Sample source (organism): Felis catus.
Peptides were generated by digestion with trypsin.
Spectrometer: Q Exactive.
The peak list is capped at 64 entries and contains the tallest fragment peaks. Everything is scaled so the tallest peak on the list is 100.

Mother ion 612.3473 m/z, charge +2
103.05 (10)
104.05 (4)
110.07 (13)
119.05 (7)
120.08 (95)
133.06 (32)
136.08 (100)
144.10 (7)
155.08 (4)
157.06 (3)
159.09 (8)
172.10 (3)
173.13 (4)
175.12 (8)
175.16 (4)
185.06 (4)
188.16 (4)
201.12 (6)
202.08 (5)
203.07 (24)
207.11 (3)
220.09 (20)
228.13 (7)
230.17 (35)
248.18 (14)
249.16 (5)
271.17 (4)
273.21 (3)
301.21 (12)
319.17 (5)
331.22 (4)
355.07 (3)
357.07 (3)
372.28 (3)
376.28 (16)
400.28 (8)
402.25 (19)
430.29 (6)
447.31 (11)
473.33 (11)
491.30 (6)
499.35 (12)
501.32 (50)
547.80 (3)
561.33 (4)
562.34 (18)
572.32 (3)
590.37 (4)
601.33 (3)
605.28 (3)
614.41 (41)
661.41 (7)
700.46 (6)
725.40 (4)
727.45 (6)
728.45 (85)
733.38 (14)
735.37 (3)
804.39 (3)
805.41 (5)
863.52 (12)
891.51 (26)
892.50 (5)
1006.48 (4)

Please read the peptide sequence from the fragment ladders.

The precursor sits at m/z 612.3473 with charge 2+, so the neutral mass is 1222.680 Da.

Starting from a proton (1.007), the b series reads from the N-terminus:
b1 301.21: +300.20 = A with the terminal +229.16
b2 402.25: +101.04 = T
b3 501.32: +99.07 = V
b4 614.41: +113.09 = L/I
b5 728.45: +114.04 = N
b6 891.51: +163.06 = Y
From the final b ion to the whole peptide (MH+ minus water): 314.17 = unidentified residues

Combined: [TMT6plex]-ATVLNY<314.17>. These steps give only the mass of each gap. Each L may be isoleucine.

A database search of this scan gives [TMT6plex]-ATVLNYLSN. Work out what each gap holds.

314.17 Da is LSN, whose residues add up to 314.159.
The whole peptide comes to 1222.676 Da, against 1222.680 measured.

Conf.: 0.99
Ions assigned: 133.06 [y1], 136.08 [imm. Y], 173.13 [internal TV-CO], 201.12 [internal TV], 202.08 [y2-H2O], 203.07 [y2-NH3], 220.09 [y2], 228.13 [internal LN], 230.17 [intact tag], 273.21 [a1], 301.21 [b1], 402.25 [b2], 473.33 [a3], 501.32 [b3], 614.41 [b4], 728.45 [b5], 805.41 [y7-NH3], 863.52 [a6], 891.51 [b6]